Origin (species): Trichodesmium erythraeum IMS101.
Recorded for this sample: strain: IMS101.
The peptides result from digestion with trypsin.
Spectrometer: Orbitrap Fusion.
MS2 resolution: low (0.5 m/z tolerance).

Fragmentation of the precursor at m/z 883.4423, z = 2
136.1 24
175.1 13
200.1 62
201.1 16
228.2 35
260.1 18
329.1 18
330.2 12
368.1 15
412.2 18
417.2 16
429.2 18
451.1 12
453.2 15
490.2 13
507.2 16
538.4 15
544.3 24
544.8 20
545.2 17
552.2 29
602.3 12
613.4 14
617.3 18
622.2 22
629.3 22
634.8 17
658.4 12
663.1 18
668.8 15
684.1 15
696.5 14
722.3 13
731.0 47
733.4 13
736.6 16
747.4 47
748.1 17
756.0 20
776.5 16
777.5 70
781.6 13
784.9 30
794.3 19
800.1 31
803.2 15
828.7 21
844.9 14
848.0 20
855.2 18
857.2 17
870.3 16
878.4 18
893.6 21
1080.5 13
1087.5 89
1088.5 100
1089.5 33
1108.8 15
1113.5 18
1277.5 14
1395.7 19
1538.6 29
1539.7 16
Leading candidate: NISGGSYPPVIETFER
Confidence in the match: 99%
Modifications: none
Precursor mass error: +1.0 ppm
Matched intensity: 30%
Observed mass: 1764.870 Da
Residues the ladder does not order: N1-I2, S3-G5, S6-Y7, I11-E12, F14-E15
Marked peaks: 136.1 is imm. Y, 175.1 is y1, 200.1 is a2, 228.2 is b2, 412.2 is b5-NH3, 429.2 is b5, 451.1 is y3, 544.3 is y9(2+), 552.2 is y4, 776.5 is b8 or y6-H2O, 794.3 is y6, 855.2 is b9-H2O, 893.6 is y7, 1087.5 is y9, 1538.6 is y14, 1539.7 is y14 isotope